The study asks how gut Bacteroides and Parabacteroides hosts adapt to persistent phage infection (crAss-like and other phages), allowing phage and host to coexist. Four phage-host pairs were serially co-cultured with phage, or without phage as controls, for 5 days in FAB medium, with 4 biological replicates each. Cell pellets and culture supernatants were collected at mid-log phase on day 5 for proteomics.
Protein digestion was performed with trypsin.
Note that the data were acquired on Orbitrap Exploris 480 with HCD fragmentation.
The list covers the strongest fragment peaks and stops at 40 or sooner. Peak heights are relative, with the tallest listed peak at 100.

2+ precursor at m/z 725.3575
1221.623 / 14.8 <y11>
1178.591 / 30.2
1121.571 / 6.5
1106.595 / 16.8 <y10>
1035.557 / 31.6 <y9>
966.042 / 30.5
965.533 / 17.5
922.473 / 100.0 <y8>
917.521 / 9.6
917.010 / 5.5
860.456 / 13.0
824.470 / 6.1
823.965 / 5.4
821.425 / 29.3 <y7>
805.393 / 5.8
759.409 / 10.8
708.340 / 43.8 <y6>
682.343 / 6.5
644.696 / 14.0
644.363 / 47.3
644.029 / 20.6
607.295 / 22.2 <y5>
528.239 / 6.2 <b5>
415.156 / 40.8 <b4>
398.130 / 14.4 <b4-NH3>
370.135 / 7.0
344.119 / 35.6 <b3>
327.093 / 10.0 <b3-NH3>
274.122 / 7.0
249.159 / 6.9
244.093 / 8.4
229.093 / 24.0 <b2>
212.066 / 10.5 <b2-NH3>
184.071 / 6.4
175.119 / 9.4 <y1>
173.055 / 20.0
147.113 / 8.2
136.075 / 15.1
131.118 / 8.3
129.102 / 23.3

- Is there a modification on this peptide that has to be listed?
  No modifications to list.

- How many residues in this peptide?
  The peptide is 13 residues long.

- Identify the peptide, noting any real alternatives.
  * NNDAITLTGNNFR (99%)

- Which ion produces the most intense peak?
  The signal at m/z 922.473 corresponds to y8, namely the last 8 residues (TLTGNNFR), charge 1+.

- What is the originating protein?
  beta-galactosidase (DWZ95_21100, A0A415MXR4, Bacteroides intestinalis), residues 753 to 765; number of other genes with the same peptide: 1.